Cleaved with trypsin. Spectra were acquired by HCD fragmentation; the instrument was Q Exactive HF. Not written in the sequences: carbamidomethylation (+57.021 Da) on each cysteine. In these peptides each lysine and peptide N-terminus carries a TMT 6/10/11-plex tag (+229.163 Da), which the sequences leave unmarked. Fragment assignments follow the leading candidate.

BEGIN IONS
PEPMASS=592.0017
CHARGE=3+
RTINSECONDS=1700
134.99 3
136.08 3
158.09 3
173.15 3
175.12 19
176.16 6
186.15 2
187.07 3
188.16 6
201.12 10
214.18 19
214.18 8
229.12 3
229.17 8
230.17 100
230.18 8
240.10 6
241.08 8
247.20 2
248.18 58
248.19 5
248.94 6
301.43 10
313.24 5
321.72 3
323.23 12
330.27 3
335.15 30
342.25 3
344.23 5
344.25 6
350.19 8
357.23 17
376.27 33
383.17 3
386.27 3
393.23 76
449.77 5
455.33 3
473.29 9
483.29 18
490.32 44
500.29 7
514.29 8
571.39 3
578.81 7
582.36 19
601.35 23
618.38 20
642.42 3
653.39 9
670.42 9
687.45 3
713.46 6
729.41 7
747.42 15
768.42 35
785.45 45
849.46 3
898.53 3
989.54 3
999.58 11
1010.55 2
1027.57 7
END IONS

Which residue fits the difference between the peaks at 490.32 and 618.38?
Subtraction gives 128.06, which matches the residue mass of glutamine (Q) (128.06).

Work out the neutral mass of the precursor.
A neutral mass of 1772.983 Da follows from (m/z − 1.00728) × 3.

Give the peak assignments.
376.27  y1
490.32  y2
618.38  y3
747.42  y4
989.54  y6
386.27  b1
670.42  b4
785.45  b5
393.23  b5²⁺
898.53  b6
449.77  b6²⁺
1027.57  b7
514.29  b7²⁺
578.81  b8²⁺
473.29  y2-NH3
601.35  y3-NH3
729.41  y4-H2O
483.29  b2-NH3
582.36  b3-NH3
653.39  b4-NH3
768.42  b5-NH3
1010.55  b7-NH3
571.39  a3
642.42  a4
999.58  a7
187.07  internal-AD
201.12  internal-DL-CO
229.12  internal-DL
230.17  cleaved tag

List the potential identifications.
RNVADLEEQNK
Conf.: 99%

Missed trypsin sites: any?
1, located after R1.

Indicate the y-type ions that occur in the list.
y1, y2, y3, y4 and y6.